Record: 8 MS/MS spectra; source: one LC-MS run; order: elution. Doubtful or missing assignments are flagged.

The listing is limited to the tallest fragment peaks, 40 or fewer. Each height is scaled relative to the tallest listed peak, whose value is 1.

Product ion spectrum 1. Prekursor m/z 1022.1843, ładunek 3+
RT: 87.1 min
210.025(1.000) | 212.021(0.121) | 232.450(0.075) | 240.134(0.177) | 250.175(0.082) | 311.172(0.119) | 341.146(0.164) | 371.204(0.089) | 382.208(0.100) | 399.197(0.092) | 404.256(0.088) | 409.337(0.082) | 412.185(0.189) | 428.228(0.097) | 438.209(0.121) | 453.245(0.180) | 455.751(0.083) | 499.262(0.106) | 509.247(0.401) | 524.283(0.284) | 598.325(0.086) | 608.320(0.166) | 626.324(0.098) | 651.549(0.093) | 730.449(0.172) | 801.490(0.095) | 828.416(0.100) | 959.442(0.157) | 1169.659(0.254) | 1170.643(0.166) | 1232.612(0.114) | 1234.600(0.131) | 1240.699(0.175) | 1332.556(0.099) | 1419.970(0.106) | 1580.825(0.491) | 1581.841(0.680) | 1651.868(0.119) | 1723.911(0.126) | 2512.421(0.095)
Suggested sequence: GLGGGGGAVMMAPAAAAAAPAGDAPAAEAPKTEKK via the M+2 peak 0.90
Bonds covered: 10 of 34
Peaks accounted for: internal-APA 240.134, internal-APAA 311.172, internal-PAGD 341.146, a6+ 371.204, internal-PAAAA 382.208, b6+ 399.197, y3+ 404.256, internal-PAGDA 412.185, b7-H2O+ 438.209, internal-PAAAAA 453.245, b8-H2O+ 509.247, b9-H2O+ 608.320, b9+ 626.324, y6+ 730.449, y7+ 801.490, b12+ 959.442, y11+ 1169.659, y12+ 1240.699, y16+ 1580.825, y16+ 13C 1581.841, y17+ 1651.868

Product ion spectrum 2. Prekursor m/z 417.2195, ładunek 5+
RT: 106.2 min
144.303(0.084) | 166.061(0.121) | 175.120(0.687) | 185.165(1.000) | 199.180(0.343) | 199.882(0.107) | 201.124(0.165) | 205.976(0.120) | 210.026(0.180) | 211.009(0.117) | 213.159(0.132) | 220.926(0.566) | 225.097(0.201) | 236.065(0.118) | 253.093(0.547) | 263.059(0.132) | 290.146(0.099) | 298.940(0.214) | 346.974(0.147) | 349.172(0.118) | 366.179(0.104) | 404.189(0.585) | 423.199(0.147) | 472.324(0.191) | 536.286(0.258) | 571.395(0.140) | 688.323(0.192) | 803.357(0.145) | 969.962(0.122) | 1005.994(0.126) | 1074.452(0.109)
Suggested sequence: VLLDHGLVAGFRDFHNDR via the M+1 peak 0.85
Bonds covered: 6 of 17
Peaks accounted for: y1+ 175.120, a2+ 185.165, b2+ 213.159, y2+ 290.146, internal-LDH 366.179, y3+ 404.189, internal-LDHG 423.199, y5+ 688.323, y6+ 803.357

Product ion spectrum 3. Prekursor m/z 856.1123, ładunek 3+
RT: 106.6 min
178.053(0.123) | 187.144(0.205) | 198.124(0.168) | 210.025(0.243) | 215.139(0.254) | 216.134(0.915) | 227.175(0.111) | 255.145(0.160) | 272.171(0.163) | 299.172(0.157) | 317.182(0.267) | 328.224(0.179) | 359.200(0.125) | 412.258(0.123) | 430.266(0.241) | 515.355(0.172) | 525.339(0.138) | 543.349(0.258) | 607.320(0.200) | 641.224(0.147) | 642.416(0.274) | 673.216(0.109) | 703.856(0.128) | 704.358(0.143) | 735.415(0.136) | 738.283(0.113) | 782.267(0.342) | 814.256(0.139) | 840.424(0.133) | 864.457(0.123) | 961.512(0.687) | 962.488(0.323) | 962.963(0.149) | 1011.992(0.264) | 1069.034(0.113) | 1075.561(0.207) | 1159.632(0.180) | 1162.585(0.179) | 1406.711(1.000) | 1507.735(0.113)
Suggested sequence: SKTLLVEDTATPFSNPEKTFSPR via the M+1 peak 0.99
Bonds covered: 15 of 22
Peaks accounted for: internal-TL-CO 187.144, b2-H2O+ 198.124, internal-TL 215.139, b2+ 216.134, internal-LL 227.175, y2-NH3+ 255.145, y2+ 272.171, b3-H2O+ 299.172, b3+ 317.182, internal-TLL 328.224, y3+ 359.200, b4-H2O+ 412.258, b4+ 430.266, a5+ 515.355, b5-H2O+ 525.339, b5+ 543.349, y5+ 607.320, b6+ 642.416, y12++ 703.856, y12++ 13C 704.358, y6+ 735.415, y15++ 840.424, y7+ 864.457, y8+ 961.512, y18++ 1011.992, y9+ 1075.561, y10+ 1162.585, y12+ 1406.711

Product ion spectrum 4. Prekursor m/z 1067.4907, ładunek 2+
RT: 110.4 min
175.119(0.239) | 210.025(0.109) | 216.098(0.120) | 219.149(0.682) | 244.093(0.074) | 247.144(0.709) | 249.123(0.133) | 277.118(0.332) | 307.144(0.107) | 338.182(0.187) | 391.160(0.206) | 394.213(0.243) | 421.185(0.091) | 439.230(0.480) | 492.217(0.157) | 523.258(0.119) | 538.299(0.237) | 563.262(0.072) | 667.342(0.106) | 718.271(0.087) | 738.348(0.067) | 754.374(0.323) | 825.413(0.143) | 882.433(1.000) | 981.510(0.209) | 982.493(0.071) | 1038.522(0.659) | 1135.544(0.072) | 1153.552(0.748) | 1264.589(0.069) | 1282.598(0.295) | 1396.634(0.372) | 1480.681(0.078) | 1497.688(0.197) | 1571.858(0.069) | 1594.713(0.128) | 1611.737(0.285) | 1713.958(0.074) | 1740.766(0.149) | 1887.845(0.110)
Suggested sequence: FVFENTNEN[Deamidated]GVGASEVTYR 0.99
Bonds covered: 17 of 18
Peaks accounted for: y1+ 175.119, internal-NT 216.098, a2+ 219.149, internal-EN 244.093, b2+ 247.144, internal-FE-CO 249.123, internal-FE 277.118, y2+ 338.182, internal-FEN 391.160, b3+ 394.213, y3+ 439.230, b4+ 523.258, y4+ 538.299, y5+ 667.342, b6+ 738.348, y6+ 754.374, y7+ 825.413, y8+ 882.433, y9+ 981.510, y10+ 1038.522, y11-H2O+ 1135.544, y11+ 1153.552, y12-H2O+ 1264.589, y12+ 1282.598, y13+ 1396.634, y14+ 1497.688, y15-NH3+ 1594.713, y15+ 1611.737, y16+ 1740.766, y17+ 1887.845

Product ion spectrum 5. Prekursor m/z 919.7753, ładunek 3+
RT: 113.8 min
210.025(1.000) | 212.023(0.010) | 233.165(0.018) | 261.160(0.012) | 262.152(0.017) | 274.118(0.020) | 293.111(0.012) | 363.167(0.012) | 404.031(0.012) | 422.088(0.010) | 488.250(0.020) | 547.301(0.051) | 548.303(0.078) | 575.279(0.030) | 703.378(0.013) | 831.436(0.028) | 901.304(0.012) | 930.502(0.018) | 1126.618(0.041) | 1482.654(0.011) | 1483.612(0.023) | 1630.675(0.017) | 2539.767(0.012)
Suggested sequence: GSFALTMHTDYEEFPVVQKSPESR via the M+2 peak 0.90
Bonds covered: 8 of 23
Peaks accounted for: y2+ 262.152, b3-H2O+ 274.118, b4+ 363.167, y4+ 488.250, y5+ 575.279, y6+ 703.378, y7+ 831.436, y8+ 930.502, y10+ 1126.618

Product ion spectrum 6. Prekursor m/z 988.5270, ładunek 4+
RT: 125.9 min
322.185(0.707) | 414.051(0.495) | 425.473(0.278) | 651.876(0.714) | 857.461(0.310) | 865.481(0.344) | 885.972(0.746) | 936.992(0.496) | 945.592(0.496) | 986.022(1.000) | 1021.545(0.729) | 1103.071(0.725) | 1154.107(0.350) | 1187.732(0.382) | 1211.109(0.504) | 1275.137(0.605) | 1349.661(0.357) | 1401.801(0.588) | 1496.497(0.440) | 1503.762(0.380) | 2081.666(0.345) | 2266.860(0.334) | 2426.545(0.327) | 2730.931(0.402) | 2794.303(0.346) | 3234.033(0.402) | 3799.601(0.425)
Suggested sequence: LHALSKPVVLEDVQDTYAVTPTQEVRGQQLWTATR via the M+1 peak 0.90
Bonds covered: 10 of 34
Peaks accounted for: b3+ 322.185, b12++ 651.876, y7-H2O+ 857.461, y15++ 885.972, b9+ 945.592, y17++ 986.022, y18++ 1021.545, y19++ 1103.071, b11+ 1187.732, y21++ 1211.109, y22++ 1275.137, b13+ 1401.801

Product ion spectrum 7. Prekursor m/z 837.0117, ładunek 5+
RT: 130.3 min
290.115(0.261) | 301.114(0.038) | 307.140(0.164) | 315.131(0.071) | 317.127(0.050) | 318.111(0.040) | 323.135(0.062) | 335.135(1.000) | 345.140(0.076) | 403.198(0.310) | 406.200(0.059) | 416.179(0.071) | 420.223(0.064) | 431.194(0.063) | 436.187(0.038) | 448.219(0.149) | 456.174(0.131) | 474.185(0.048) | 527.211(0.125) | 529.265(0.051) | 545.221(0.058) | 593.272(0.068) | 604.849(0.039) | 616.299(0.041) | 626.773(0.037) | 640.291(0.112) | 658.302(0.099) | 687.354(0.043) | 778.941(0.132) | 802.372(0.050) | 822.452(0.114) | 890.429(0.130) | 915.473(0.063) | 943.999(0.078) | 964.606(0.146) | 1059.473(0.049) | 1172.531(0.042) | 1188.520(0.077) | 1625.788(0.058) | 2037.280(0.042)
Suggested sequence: GNYIETQDAIWEKATADQEEGWSPATHADGLRPGLPVR via the M+2 peak 0.60
Peaks accounted for: a3+ 307.140, internal-QDA 315.131, b3-H2O+ 317.127, b3-NH3+ 318.111, b3+ 335.135, internal-TQD 345.140, internal-YIE 406.200, internal-TQDA 416.179, a4+ 420.223, b4-NH3+ 431.194, b4+ 448.219, internal-ETQD 474.185, internal-PATHAD 593.272, y15++ 778.941, y16++ 822.452, y18++ 943.999, y9+ 964.606

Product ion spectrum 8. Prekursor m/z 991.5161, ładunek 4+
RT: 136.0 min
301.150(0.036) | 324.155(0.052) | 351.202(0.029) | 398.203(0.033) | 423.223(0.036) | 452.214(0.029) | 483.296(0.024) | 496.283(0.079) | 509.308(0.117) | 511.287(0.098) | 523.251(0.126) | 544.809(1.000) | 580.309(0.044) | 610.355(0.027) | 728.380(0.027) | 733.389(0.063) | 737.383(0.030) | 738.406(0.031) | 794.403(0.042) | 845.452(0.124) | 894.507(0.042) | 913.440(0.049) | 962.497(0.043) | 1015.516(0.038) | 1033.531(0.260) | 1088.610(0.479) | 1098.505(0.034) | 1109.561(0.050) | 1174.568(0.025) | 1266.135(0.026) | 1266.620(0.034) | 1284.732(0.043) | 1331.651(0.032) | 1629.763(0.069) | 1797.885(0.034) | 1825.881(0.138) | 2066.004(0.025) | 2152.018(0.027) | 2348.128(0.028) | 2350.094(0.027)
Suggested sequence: AAASPLPEGPAAPPEVYMPFHPFVGM[Oxidation]PVPPGVQTPPAPK via the M+1 peak 0.60 / AAASPLPEGPAAPPEVYM[Oxidation]PFHPFVGMPVPPGVQTPPAPK via the M+1 peak 0.30
Peaks accounted for (first sequence): b4+ 301.150, internal-PPE 324.155, internal-VPPG 351.202, b5+ 398.203, internal-PPEV 423.223, internal-PEGPA 452.214, a6+ 483.296, y10++ 496.283, y5+ 509.308, b6+ 511.287, internal-PEGPAA 523.251, y11++ 544.809, internal-PPGVQT 580.309, y6+ 610.355, b8+ 737.383, b9+ 794.403, y9+ 894.507, b11+ 962.497, b12-H2O+ 1015.516, b12+ 1033.531, y11+ 1088.610, b25++ 1266.135, y13+ 1284.732

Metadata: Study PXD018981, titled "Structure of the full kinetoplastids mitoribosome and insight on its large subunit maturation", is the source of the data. Species listed for the study: Leishmania tarentolae and Trypanosoma cruzi cruzi. The protease here was trypsin. Instrument used: Q Exactive. Fragmentation used: HCD.